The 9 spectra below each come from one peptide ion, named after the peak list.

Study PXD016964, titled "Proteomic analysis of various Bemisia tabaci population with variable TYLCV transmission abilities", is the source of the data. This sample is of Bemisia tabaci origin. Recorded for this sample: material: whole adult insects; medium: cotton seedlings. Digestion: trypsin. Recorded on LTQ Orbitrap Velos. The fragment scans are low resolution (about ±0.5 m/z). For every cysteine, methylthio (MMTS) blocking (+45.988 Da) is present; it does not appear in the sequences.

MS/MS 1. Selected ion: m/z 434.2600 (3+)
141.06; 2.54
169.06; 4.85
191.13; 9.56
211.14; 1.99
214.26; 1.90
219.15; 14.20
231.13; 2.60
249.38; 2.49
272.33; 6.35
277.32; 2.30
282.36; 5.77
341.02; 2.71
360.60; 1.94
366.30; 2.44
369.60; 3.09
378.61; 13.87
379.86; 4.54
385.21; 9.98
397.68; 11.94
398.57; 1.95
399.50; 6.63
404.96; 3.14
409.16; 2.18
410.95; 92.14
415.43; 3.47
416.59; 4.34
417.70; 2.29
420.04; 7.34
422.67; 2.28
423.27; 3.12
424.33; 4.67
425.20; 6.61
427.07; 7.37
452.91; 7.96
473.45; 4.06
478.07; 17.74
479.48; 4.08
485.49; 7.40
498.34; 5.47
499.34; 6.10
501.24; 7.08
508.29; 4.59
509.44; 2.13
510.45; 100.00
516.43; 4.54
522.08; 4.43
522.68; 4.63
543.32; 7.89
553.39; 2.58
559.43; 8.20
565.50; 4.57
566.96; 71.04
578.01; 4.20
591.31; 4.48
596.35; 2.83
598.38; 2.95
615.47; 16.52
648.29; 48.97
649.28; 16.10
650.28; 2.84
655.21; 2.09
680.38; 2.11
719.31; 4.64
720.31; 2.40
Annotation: [(510.45, "y(9)^2+"), (410.95, "y(11)^3+"), (566.96, "y(10)^2+"), (615.47, "y(11)^2+"), (378.61, "y(10)^3+"), (397.68, "y(7)^2+"), (543.32, "y(5)"), (169.06, "b(2)"), (508.29, "b(5)"), (141.06, "a(2)"), (680.38, "y(6)")]
Match: APLPEIHPTVVK
P(correct): 0.99
Explained intensity: 51%; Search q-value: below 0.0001; Taxon: Bemisia tabaci; Precursor neutral mass: 1299.758 Da; Order not fixed by the main ion series: P4-E5, P8-K12

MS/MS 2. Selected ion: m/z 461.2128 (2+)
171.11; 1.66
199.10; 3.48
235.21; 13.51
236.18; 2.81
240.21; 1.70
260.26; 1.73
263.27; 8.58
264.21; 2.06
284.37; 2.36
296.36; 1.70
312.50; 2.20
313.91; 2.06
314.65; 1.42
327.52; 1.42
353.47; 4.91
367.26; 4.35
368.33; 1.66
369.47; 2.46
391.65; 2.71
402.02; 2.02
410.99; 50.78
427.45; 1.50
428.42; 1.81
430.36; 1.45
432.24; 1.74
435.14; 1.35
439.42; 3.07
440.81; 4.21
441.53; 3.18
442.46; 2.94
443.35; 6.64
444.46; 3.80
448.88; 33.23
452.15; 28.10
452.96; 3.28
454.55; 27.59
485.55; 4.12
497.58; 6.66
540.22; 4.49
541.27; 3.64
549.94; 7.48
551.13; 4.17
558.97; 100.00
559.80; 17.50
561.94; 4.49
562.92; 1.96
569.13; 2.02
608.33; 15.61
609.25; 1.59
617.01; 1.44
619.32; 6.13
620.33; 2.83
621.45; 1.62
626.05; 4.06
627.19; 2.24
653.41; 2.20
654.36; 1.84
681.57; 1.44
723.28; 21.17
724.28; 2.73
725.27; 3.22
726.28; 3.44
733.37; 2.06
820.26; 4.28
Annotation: [(410.99, "y(8)^2+"), (723.28, "y(7)"), (608.33, "y(6)"), (820.26, "y(8)"), (199.10, "b(2)"), (724.28, "y(7) isotope"), (569.13, "b(6)"), (609.25, "y(6) isotope")]
Match: TPDGVVGCK
P(correct): 0.99
Explained intensity: 21%; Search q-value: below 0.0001; Taxon: Bemisia tabaci; Precursor neutral mass: 920.411 Da; Order not fixed by the main ion series: G4-V6, G7-K9

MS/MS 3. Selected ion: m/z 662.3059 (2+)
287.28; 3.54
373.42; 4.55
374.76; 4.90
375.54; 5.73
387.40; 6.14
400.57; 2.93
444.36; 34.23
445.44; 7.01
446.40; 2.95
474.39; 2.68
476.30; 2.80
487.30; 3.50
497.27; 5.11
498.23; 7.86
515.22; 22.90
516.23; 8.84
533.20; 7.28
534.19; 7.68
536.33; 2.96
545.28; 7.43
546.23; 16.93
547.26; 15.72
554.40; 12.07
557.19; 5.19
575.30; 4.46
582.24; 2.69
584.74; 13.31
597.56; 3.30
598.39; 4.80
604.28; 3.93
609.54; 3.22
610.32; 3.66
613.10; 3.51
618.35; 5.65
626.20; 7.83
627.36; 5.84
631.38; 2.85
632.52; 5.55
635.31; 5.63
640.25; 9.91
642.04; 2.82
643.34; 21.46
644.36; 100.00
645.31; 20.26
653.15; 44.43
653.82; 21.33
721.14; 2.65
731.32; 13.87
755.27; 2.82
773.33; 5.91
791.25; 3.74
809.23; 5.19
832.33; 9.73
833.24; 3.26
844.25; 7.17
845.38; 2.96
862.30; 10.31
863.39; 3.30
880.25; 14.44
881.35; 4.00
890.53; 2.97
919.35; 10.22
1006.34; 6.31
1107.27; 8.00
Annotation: [(644.36, "y(6)"), (653.15, "p-H2O^2+"), (444.36, "y(4)"), (515.22, "y(5)"), (645.31, "y(6) isotope"), (880.25, "b(9)"), (731.32, "y(7)"), (554.40, "y(11)^2+"), (862.30, "b(9)-H2O"), (919.35, "y(9)"), (832.33, "y(8)"), (516.23, "y(5) isotope"), (498.23, "y(5)-NH3"), (626.20, "y(6)-H2O"), (445.44, "y(4) isotope"), (1006.34, "y(10)"), (809.23, "b(8)"), (497.27, "y(5)-H2O"), (881.35, "b(9) isotope"), (791.25, "b(8)-H2O"), (863.39, "b(9)-H2O isotope"), (833.24, "y(8) isotope")]
Match: SETSSTSEAPAEK
P(correct): 0.90
Explained intensity: 58%; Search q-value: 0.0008; Taxon: Bemisia tabaci; Precursor neutral mass: 1322.597 Da; Order not fixed by the main ion series: S1-E2, P10-K13

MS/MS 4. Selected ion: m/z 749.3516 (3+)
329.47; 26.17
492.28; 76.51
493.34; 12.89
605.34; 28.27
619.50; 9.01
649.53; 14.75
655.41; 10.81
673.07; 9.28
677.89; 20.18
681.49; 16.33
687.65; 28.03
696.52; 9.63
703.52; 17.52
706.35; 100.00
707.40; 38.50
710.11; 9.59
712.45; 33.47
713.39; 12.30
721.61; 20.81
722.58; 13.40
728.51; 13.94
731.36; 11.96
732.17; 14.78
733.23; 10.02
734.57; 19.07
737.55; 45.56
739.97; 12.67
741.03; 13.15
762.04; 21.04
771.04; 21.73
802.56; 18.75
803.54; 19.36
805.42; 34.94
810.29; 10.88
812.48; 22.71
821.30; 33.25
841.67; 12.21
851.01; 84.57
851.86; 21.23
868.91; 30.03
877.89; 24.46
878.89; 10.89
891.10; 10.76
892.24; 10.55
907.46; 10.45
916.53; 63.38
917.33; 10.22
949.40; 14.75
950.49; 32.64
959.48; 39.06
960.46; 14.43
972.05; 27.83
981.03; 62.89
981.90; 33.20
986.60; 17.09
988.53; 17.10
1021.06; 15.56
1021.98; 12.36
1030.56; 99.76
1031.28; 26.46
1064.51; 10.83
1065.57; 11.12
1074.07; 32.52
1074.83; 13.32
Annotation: [(706.35, "y(6)"), (1030.56, "y(19)^2+"), (851.01, "y(16)^2+"), (492.28, "y(4)"), (916.53, "y(17)^2+"), (981.03, "y(18)^2+"), (959.48, "b(18)^2+"), (707.40, "y(6) isotope"), (805.42, "y(7)"), (712.45, "b(14)-H2O^2+"), (821.30, "b(16)^2+"), (950.49, "b(18)-H2O^2+"), (1074.07, "y(20)^2+"), (868.91, "b(17)-H2O^2+"), (605.34, "y(5)"), (877.89, "b(17)^2+"), (812.48, "b(16)-H2O^2+"), (771.04, "b(15)^2+"), (721.61, "b(14)^2+"), (677.89, "b(13)^2+"), (802.56, "y(15)^2+"), (649.53, "b(12)^2+"), (949.40, "y(9) or b(9)-NH3"), (493.34, "y(4) isotope"), (1064.51, "y(10)")]
Match: VSVEMPHEGDTDGSVTLYGPR
P(correct): 0.99
Explained intensity: 61%; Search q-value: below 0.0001; Taxon: Bemisia tabaci; Precursor neutral mass: 2245.033 Da; Order not fixed by the main ion series: H7-T11, G19-R21

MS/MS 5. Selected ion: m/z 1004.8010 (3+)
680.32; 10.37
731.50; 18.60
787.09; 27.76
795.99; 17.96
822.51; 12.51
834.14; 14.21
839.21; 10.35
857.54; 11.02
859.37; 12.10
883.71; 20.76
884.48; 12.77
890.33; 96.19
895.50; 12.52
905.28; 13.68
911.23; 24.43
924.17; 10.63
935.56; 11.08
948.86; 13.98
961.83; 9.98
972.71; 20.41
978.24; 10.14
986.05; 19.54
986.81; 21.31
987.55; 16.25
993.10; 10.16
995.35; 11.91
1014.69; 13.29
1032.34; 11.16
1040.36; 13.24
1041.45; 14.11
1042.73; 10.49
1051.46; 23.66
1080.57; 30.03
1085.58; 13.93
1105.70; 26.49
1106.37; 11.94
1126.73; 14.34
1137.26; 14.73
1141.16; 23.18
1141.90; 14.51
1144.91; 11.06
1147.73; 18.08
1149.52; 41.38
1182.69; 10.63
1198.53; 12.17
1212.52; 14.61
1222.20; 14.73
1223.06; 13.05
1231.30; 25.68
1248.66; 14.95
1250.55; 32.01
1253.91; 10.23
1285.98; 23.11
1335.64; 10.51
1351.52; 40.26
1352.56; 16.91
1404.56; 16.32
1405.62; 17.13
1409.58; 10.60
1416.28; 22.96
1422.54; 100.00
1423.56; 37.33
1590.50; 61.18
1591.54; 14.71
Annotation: [(1422.54, "b(13)"), (1590.50, "y(14)"), (1351.52, "b(12)"), (1423.56, "b(13) isotope"), (911.23, "y(8)"), (1051.46, "b(19)^2+"), (1416.28, "b(26)^2+"), (986.81, "b(18)^2+"), (731.50, "b(6)"), (1352.56, "b(12) isotope"), (1137.26, "b(21)^2+"), (1591.54, "y(14) isotope"), (1040.36, "y(9)"), (1032.34, "b(9)")]
Match: ILDILYATEDGFAPPEQVEGNGEQEDY
P(correct): 0.90
Explained intensity: 32%; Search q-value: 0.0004; Taxon: Bemisia tabaci; Precursor neutral mass: 3011.381 Da; Order not fixed by the main ion series: I1-Y6, A7-E9, D10-F12, P14-V18, G20-N21, G22-D26

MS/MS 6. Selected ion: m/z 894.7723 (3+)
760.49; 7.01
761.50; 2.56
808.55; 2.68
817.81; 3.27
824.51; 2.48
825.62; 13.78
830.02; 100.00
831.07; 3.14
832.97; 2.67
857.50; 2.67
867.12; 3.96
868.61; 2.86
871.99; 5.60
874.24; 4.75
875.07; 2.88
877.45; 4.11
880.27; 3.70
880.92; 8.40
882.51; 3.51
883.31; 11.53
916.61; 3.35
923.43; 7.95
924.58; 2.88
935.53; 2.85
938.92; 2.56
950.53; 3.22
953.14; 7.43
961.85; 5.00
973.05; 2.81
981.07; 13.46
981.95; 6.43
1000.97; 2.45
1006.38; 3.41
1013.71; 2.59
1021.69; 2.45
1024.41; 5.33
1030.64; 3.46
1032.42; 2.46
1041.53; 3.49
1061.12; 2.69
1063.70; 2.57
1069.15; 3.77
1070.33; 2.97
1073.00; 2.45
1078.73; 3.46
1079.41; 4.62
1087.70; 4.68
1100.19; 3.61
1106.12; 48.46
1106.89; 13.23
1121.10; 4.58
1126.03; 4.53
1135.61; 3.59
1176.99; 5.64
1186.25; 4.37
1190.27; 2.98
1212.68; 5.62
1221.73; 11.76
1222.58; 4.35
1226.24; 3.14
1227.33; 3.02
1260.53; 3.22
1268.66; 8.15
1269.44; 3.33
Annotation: [(830.02, "b(15)^2+"), (1268.66, "b(24)^2+"), (923.43, "y(9)"), (1024.41, "y(10)"), (924.58, "y(9) isotope")]
Match: NVETFQNCLHAVANATYGTGITAIK
P(correct): 0.90
Explained intensity: 29%; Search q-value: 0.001; Taxon: Bemisia tabaci; Precursor neutral mass: 2681.295 Da; Order not fixed by the main ion series: N1-A15, Y17-I24

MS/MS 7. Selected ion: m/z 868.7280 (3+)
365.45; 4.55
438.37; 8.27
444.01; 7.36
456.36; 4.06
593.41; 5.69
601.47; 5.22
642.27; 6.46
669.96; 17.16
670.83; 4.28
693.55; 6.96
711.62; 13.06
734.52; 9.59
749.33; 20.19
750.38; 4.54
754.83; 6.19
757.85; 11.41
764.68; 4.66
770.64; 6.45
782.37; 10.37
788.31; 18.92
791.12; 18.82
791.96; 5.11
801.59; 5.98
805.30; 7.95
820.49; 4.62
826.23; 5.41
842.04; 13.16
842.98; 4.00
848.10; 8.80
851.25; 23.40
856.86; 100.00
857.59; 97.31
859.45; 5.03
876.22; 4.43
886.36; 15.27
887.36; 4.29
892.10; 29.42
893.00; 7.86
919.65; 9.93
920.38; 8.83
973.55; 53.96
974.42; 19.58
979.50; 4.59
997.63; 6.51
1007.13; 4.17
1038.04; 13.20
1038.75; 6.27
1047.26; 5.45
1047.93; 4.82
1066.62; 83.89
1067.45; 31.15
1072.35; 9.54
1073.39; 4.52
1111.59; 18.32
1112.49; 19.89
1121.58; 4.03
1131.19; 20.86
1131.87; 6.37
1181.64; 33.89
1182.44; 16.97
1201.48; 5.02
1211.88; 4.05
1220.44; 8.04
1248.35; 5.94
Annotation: [(856.86, "y(15)^2+"), (1066.62, "y(19)^2+"), (973.55, "y(17)^2+"), (1181.64, "y(21)^2+"), (892.10, "y(16)^2+"), (1131.19, "y(20)^2+"), (749.33, "y(7)"), (788.31, "y(21)^3+"), (791.12, "y(14)^2+"), (1111.59, "b(20)-H2O^2+"), (669.96, "y(12)^2+"), (886.36, "y(8)"), (1038.04, "y(18)^2+"), (711.62, "y(19)^3+"), (757.85, "b(13)-H2O^2+"), (919.65, "b(16)-H2O^2+"), (734.52, "y(13)^2+"), (1072.35, "y(10)"), (1220.44, "b(22)-H2O^2+"), (805.30, "b(7)-NH3"), (642.27, "b(6)-NH3"), (593.41, "y(5)"), (601.47, "y(11)^2+"), (1201.48, "y(11)"), (750.38, "y(7) isotope"), (1073.39, "y(10) isotope"), (887.36, "y(8) isotope")]
Match: QNTEGEYAMLEHESVHGVVESMK
P(correct): 0.99
Explained intensity: 58%; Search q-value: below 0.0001; Taxon: Bemisia tabaci; Precursor neutral mass: 2603.162 Da; Order not fixed by the main ion series: Q1-N2, S14-V15, G17-V18, V19-K23

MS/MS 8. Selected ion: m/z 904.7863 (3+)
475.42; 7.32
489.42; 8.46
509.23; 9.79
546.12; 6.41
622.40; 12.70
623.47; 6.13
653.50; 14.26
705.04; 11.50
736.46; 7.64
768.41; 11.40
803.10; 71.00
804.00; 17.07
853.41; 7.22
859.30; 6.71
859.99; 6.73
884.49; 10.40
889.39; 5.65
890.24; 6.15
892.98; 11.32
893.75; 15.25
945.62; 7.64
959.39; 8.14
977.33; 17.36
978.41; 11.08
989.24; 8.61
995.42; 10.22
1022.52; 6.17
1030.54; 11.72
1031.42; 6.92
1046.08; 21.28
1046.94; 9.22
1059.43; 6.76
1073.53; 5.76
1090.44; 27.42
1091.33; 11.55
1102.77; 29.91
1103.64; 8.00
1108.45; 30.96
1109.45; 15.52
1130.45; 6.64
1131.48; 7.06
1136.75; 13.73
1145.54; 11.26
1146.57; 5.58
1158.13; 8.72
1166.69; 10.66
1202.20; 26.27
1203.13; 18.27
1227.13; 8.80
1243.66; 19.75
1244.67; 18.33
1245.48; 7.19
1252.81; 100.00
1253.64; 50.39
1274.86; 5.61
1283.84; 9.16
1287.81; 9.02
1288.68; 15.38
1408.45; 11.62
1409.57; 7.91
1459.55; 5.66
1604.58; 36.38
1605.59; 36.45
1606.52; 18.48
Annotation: [(1252.81, "y(22)^2+"), (803.10, "y(13)^2+"), (1605.59, "y(13) isotope"), (1604.58, "y(13)"), (1108.45, "b(11)"), (1102.77, "y(19)^2+"), (1090.44, "b(11)-H2O"), (1202.20, "y(21)^2+"), (1046.08, "y(18)^2+"), (1243.66, "y(22)-H2O^2+"), (977.33, "b(10)-H2O"), (1109.45, "b(11) isotope"), (622.40, "b(6)"), (1030.54, "b(19)^2+"), (1408.45, "y(11)"), (1091.33, "b(11)-H2O isotope"), (705.04, "y(11)^2+"), (768.41, "y(6)"), (1145.54, "b(21)^2+"), (1166.69, "y(20)^2+"), (995.42, "b(10)"), (509.23, "b(5)"), (1283.84, "b(23)^2+"), (1227.13, "b(22)^2+"), (989.24, "y(17)^2+"), (1409.57, "y(11) isotope"), (736.46, "b(7)"), (945.62, "y(16)^2+"), (1059.43, "y(8)"), (1130.45, "y(9)"), (623.47, "b(6) isotope")]
Match: HATAQINSATLPVYDAYKDTEYLK
P(correct): 0.99
Explained intensity: 63%; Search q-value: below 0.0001; Taxon: Bemisia tabaci; Precursor neutral mass: 2711.337 Da; Order not fixed by the main ion series: H1-A2, A9-T10, P12-V13, Y14-D15, Y17-K18, T20-E21

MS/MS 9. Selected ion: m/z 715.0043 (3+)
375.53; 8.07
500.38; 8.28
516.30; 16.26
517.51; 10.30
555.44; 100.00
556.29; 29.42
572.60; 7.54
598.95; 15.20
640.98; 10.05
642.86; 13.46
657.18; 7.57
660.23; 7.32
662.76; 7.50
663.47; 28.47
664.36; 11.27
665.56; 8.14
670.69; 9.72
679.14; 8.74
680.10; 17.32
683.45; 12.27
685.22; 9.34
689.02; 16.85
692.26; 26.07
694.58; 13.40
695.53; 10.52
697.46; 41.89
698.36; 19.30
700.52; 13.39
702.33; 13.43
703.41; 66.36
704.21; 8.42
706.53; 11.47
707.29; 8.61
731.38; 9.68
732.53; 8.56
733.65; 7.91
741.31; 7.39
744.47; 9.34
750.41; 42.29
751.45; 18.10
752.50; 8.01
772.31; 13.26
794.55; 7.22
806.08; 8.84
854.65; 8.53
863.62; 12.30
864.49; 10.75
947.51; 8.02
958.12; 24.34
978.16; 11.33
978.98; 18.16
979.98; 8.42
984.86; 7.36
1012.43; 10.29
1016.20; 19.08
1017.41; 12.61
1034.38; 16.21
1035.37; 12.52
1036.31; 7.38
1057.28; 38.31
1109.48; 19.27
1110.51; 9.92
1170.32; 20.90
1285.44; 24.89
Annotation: [(555.44, "y(9)^2+"), (750.41, "y(6)"), (697.46, "b(12)^2+"), (663.47, "y(5)"), (1109.48, "y(9)"), (751.45, "y(6) isotope"), (516.30, "y(4)"), (1034.38, "b(9)"), (598.95, "y(10)^2+"), (1035.37, "b(9) isotope"), (863.62, "y(7)"), (664.36, "y(5) isotope"), (1012.43, "y(8)"), (640.98, "b(11)^2+"), (1110.51, "y(9) isotope"), (947.51, "b(8)"), (984.86, "b(17)^2+")]
Match: MLHTFETSSPCLSFDILR
P(correct): 0.90
Explained intensity: 37%; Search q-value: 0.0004; Taxon: Bemisia tabaci; Precursor neutral mass: 2141.991 Da; Order not fixed by the main ion series: M1-S8, D15-L17